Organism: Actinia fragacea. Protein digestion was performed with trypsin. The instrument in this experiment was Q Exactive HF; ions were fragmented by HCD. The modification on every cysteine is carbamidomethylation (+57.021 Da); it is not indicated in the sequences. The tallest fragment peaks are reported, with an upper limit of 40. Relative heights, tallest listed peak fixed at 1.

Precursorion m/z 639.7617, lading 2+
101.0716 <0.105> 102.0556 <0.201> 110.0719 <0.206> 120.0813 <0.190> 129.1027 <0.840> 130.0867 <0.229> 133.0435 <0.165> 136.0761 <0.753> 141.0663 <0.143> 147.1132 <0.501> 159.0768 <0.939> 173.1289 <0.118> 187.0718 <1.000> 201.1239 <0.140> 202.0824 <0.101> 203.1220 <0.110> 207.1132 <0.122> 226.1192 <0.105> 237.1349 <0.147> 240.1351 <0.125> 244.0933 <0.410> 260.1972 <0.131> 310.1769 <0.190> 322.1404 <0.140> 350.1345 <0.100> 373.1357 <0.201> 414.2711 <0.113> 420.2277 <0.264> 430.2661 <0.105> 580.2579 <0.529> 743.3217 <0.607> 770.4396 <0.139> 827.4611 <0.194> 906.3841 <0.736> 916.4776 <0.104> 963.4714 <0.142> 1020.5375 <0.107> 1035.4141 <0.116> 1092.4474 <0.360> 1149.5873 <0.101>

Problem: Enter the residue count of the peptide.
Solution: It contains 10 residues.

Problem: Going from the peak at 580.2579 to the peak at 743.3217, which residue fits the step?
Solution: Taking the difference yields 163.0638, in agreement with tyrosine (Y), residue mass 163.0633.

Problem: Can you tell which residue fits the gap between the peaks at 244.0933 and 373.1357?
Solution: Difference 129.0424, in line with glutamine (Q) with deamidation (residue mass 129.0426).

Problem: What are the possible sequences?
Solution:
1. DAGQ(+0.98)YYCCIK, probability 99%

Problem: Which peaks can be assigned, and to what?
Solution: 129.1027 -> y1-H2O, 130.0867 -> y1-NH3, 133.0435 -> immonium C(cam), 136.0761 -> immonium Y, 147.1132 -> y1, 159.0768 -> a2, 187.0718 -> b2, 244.0933 -> b3, 260.1972 -> y2, 350.1345 -> GQ(+0.98)Y internal, 373.1357 -> b4, 420.2277 -> y3, 580.2579 -> y4, 743.3217 -> y5, 906.3841 -> y6, 1092.4474 -> y8

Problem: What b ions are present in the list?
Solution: b2, b3 and b4.

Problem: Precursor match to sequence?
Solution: The calculated m/z is 639.7601, so the error is +2.5 ppm.

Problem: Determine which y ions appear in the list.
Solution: y1, y2, y3, y4, y5, y6 and y8.